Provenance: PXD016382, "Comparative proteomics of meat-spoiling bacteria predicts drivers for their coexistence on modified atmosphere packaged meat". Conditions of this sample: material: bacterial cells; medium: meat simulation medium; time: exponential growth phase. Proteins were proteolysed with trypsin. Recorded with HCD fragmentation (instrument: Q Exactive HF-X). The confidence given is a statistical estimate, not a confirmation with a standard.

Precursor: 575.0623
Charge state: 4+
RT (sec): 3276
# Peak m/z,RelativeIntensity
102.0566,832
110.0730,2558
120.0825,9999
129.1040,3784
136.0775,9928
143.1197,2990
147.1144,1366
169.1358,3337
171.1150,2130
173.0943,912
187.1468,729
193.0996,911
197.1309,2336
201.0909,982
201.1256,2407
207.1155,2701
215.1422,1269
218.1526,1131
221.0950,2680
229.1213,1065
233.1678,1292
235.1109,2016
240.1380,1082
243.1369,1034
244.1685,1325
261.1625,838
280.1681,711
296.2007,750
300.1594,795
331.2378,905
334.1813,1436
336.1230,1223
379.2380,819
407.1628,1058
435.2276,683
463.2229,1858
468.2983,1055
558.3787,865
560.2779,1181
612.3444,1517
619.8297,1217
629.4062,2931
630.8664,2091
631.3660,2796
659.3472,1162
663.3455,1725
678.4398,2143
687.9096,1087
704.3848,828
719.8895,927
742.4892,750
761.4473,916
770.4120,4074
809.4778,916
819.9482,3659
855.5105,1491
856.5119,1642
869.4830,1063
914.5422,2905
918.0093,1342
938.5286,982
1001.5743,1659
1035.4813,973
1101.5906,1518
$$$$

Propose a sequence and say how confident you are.
YGIEPVVTISHYEMPLHLAK (0.99)

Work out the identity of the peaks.
y_1 147.11, y_2 218.15, y_3 331.24, y_4 468.30, y_6 678.44, y_7 809.48, y_8 938.53, y_9 1101.59, y_10^2 619.83, y_11^2 663.35, y_12^2 719.89, y_13^2 770.41, y_14^2 819.95, y_15^2 869.48, y_16^2 918.01, y_16^3 612.34, b_2 221.10, b_3 334.18, b_4 463.22, b_5 560.28, b_6 659.35, y_1-H2O 129.10, y_2-NH3 201.13, a_2 193.10, a_4 435.23, GI-CO internal 143.12, PV-CO internal 169.14, GI internal 171.12, TI-CO internal 187.15, PV internal 197.13, TI internal 215.14, IE internal 243.14, PVV internal 296.20, GIE internal 300.16, imm. E 102.06, imm. H 110.07, imm. Y 136.08

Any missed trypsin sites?
Missed cleavages: none.

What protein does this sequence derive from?
6-phospho-beta-glucosidase (MX635_07350, A0AAW8REY9, Carnobacterium divergens), residues 129 to 148; the same sequence is also encoded elsewhere (other genes: 2).

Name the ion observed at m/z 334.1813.
Ion b_3 is the peak at m/z 334.1813: the first 3 residues (YGI), charge 1+.

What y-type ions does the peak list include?
y1, y2, y3, y4, y6, y7, y8, y9, y10, y11, y12, y13, y14, y15 and y16.